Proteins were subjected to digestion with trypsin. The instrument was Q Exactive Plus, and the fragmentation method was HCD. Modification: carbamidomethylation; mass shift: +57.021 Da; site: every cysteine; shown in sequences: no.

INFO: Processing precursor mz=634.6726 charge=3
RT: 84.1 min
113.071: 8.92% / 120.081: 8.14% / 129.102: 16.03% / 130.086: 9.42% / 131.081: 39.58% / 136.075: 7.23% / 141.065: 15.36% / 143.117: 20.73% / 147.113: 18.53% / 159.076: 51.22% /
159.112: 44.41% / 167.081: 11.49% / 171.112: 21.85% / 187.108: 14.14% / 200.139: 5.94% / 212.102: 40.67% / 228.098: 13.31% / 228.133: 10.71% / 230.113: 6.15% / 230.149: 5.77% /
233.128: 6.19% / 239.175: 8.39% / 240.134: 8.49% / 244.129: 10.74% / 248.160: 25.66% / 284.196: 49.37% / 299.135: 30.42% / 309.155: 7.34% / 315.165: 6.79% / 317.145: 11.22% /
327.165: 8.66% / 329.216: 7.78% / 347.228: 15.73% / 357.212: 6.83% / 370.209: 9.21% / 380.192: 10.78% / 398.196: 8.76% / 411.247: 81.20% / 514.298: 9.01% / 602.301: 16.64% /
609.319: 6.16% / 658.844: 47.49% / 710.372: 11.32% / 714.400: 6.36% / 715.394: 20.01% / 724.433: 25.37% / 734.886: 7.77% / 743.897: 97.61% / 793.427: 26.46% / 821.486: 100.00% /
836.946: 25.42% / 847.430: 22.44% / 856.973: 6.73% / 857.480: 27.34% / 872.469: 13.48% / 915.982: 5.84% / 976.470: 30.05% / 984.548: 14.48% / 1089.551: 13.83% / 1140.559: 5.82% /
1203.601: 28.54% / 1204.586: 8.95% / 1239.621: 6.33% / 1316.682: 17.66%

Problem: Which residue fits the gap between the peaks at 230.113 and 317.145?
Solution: The spacing of 87.032 matches serine (S), whose residue mass is 87.032.

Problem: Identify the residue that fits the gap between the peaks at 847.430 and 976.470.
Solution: The step is 129.040; glutamate (E) has residue mass 129.043 and matches it.

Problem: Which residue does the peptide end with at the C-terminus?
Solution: K (lysine).

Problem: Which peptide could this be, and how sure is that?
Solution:
1. ASASVGILNIEHTFDVTK - high

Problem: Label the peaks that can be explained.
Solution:
120.081: immonium F
129.102: y1-18
130.086: y1-17
131.081: a2
141.065: b2-18
147.113: y1
159.076: b2
159.112: int. SV-28
187.108: int. SV
200.139: int. LN-28
212.102: b3-18
228.133: int. LN
230.113: b3
230.149: y2-18
244.129: int. SVG
248.160: y2
299.135: b4-18
315.165: int. ASVG
317.145: b4
329.216: y3-18
347.228: y3
357.212: int. SVGI
380.192: int. IEH
602.301: y10^2
609.319: y5
658.844: y11^2
710.372: y6
734.886: y13-18^2
743.897: y13^2
793.427: y14^2
836.946: y15^2
847.430: y7
872.469: y16^2
915.982: y17^2
976.470: y8
1089.551: y9
1203.601: y10
1316.682: y11
Likely interfering peptide: GIIYPPIPEIR, 2+, precursor 634.37. Ions: b2 171.112, b3 284.196, y4 514.298, y6 724.433, y7 821.486, y8 984.548